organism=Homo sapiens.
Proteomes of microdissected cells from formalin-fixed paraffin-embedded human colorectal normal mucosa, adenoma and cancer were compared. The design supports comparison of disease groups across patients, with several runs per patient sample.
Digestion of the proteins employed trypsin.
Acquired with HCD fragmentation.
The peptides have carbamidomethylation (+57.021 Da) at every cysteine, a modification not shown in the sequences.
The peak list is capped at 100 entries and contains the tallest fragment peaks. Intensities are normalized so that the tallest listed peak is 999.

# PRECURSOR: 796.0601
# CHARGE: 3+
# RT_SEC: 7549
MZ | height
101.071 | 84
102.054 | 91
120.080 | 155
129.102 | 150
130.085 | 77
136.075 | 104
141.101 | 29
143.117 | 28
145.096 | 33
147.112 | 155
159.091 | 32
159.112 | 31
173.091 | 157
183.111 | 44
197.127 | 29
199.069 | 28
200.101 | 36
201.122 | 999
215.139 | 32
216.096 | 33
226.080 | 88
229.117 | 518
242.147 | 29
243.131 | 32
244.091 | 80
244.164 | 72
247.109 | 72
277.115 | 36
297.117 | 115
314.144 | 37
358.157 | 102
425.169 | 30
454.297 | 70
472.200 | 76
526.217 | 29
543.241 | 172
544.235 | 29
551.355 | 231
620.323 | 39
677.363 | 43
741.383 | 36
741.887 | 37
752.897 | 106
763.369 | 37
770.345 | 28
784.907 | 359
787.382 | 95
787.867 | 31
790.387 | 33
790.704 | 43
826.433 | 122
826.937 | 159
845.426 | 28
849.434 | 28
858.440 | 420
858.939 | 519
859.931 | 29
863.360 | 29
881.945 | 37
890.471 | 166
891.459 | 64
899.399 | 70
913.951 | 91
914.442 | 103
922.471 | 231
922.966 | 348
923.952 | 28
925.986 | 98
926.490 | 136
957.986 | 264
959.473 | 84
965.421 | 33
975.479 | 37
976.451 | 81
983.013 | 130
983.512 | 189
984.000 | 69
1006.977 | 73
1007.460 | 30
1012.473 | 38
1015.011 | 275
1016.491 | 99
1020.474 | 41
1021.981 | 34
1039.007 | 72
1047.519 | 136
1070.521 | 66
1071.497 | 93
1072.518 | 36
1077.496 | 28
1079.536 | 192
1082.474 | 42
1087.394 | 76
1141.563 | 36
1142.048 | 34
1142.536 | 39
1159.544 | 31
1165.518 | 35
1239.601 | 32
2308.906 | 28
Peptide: DLENAQFSEIQM[Oxidation]ERQPPPLK (prob. 0.99)
Molecular formula: C103H164N28O35S
Calculated monoisotopic mass: 2385.1635 Da
Observed mass: 2385.158 Da
Stretches of unproven order: D1-L2, E9-I10, Q11-Q15, P17-L19
Fragment assignments: 147.11 y1; 454.30 y4; 551.36 y5; 620.32 y10^2+; 741.38 y12^2+; 784.91 y13^2+; 858.44 y14^2+; 922.47 y15^2+; 957.99 y16^2+; 1015.01 y17^2+; 1079.54 y18^2+; 229.12 b2; 358.16 b3; 472.20 b4; 543.24 b5; 129.10 y1-18; 130.09 y1-17; 849.43 y14-18^2+; 890.47 y15-64^2+; 913.95 y15-17^2+; 925.99 y16-64^2+; 983.01 y17-64^2+; 1070.52 y18-18^2+; 526.22 b5-17; 201.12 a2; 790.39 prec-17^3+; 200.10 internal-AQ; 215.14 internal-LE-28; 216.10 internal-EN-28; 226.08 internal-EN-18; 242.15 internal-IQ; 243.13 internal-LE; 244.09 internal-EN; 314.14 internal-NAQ; 101.07 Imm-Q; 102.05 Imm-E; 120.08 Imm-F; 741.89 y12^2+ isotope; 858.94 y14^2+ isotope; 922.97 y15^2+ isotope; 926.49 y16-64^2+ isotope; 983.51 y17-64^2+ isotope